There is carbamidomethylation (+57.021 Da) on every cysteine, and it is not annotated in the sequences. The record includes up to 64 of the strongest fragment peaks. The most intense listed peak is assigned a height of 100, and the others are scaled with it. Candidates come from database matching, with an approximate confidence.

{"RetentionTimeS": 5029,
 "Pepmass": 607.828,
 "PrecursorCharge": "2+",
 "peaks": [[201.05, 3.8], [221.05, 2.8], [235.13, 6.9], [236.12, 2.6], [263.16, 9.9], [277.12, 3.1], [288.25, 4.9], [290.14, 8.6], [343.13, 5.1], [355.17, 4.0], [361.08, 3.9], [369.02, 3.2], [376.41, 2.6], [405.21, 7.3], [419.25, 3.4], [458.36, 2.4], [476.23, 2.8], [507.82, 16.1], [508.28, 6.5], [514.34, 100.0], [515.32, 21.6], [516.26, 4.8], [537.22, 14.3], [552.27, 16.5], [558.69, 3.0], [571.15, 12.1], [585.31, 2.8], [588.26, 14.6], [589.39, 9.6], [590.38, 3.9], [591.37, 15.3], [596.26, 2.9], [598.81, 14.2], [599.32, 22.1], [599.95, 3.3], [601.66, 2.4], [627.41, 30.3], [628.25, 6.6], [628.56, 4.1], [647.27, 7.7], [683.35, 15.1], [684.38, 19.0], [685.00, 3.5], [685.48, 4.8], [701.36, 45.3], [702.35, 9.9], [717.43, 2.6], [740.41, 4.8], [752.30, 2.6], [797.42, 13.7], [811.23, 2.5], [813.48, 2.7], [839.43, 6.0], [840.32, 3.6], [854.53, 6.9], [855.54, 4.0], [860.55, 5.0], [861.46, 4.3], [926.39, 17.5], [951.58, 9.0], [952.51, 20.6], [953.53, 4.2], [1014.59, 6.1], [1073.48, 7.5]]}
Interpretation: VTCNLLPELR
Est. probability: 99%
Modified residues: only the fixed ones | Chemical formula: C52H91N15O16S | Monoisotopic mass: 1213.6489 Da | Stretches of unproven order: V1-T2, P7-E8, L9-R10
What each peak is:
288.25 y2
514.34 y4
627.41 y5
740.41 y6
854.53 y7
1014.59 y8
507.82 y8++
201.05 b2
361.08 b3
588.26 b5
701.36 b6
343.13 b3-H2O
458.36 b4-NH3
571.15 b5-NH3
683.35 b6-H2O
684.38 b6-NH3
598.81 precursor-H2O++
515.32 y4 iso1
628.25 y5 iso1
702.35 b6 iso1
855.54 y7 iso1

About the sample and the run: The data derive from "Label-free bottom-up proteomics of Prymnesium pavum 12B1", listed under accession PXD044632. The biological source of the sample is Prymnesium parvum. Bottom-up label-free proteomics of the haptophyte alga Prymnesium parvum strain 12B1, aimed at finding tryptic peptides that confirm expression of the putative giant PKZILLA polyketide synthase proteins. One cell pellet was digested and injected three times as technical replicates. Enzymatic digestion was performed using trypsin. Recorded with CID fragmentation (instrument: Orbitrap Fusion). The fragment scans are low resolution (about ±0.5 m/z).